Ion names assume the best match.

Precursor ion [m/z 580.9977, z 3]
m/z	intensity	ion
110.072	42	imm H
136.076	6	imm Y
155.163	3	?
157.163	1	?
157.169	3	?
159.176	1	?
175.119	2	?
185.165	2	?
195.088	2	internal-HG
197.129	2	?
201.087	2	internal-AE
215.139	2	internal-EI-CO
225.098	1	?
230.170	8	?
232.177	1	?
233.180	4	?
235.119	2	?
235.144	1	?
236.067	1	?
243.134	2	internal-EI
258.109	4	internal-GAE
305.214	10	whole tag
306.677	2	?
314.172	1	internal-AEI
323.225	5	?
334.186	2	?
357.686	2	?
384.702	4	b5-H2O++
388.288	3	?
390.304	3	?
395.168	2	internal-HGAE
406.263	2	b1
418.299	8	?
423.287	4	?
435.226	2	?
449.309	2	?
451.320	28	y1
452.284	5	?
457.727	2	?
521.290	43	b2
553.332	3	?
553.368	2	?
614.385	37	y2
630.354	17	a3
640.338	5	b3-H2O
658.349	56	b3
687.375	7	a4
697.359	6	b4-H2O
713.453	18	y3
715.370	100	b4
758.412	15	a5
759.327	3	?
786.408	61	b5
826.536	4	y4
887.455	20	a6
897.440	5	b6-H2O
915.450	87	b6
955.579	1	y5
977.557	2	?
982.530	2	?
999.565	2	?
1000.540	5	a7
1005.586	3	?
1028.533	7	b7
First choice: (tmtpro)-TDHGAEIVYK(tmtpro)
Estimated confidence: very high
Close rivals: none
Mods: a TMTpro tag on the N-terminus and a TMTpro tag on K10 | Molecular formula: C66[13C]14H127N15[15N]4O23 | Share of listed intensity explained: 87% | Cleavages seen: 9 of 9 | Protein match: Microtubule-associated protein tau (MAPT, P10636) | Location: 703-712 | Protein's organism: Homo sapiens | Stretches of unproven order: none

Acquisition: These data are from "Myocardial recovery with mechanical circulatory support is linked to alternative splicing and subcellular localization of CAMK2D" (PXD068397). The sample comes from Homo sapiens. Heart tissue reduced/alkylated (TCEP, chloroacetamide), SP3 Lys-C/trypsin digestion, TiO2 then Fe-NTA phosphopeptide enrichment, TMTpro labelling, high-pH reversed-phase fractionation into 12 fractions, nanoLC C18 on Q Exactive HF-X, DDA top15 HCD. The proteins had been digested by trypsin. Acquisition was done on Q Exactive HF-X. Fragment m/z values are singly charged equivalents where a charge could be assigned, and as recorded otherwise.